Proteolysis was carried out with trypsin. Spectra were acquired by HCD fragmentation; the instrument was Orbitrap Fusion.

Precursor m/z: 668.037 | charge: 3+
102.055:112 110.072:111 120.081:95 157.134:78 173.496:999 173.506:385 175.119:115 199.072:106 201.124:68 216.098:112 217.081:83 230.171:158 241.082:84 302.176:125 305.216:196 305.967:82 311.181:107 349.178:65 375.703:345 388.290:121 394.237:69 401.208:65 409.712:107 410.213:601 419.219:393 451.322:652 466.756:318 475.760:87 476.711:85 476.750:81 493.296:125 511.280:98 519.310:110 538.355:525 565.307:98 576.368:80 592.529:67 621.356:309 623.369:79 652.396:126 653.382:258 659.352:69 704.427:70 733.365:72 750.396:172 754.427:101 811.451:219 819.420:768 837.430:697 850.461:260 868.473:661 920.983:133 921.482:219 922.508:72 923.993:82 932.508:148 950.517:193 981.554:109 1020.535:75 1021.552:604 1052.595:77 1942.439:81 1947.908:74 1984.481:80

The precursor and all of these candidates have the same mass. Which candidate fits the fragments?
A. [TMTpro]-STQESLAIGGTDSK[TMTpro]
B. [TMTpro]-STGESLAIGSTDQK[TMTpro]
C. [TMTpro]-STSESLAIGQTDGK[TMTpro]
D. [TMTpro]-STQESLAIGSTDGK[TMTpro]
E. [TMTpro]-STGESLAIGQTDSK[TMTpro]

Select A ([TMTpro]-STQESLAIGGTDSK[TMTpro]). The matched b and y ions number 14 for A, 4 for B, 3 for C, 12 for D and 7 for E.

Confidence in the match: secure
Labelled peaks: E immonium (102.055); int. ES-H2O (199.072); int. SL (201.124); int. GGT (216.098); int. ES (217.081); intact tag (305.216); y1 (451.322); b2 (493.296); y2 (538.355); b3 (621.356); y3 (653.382); b4-NH3 (733.365); b4 (750.396); y4 (754.427); y5 (811.451); b5-H2O (819.420); b5 (837.430); y6-H2O (850.461); y6 (868.473); b6-H2O (932.508); b6 (950.517); y7 (981.554); b7 (1021.552); y8 (1052.595)